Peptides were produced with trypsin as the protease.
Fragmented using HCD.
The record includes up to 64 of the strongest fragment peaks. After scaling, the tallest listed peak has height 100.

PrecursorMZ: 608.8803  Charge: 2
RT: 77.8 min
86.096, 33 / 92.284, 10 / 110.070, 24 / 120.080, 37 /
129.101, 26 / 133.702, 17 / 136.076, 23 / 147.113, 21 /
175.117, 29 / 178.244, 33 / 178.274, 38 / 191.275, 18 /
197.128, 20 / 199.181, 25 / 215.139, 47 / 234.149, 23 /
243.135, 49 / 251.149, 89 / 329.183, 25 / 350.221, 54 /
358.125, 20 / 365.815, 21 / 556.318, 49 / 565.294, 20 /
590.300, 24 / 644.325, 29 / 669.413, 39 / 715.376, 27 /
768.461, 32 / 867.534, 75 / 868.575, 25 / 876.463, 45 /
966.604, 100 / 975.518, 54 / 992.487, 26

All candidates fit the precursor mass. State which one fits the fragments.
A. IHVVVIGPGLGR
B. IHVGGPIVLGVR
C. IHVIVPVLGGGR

A - IHVVVIGPGLGR.

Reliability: 99%
Peak identities:
m/z 86.096: imm L/I
m/z 110.070: imm H
m/z 175.117: y1+
m/z 251.149: b2+
m/z 350.221: b3+
m/z 556.318: y6+
m/z 669.413: y7+
m/z 768.461: y8+
m/z 867.534: y9+
m/z 966.604: y10+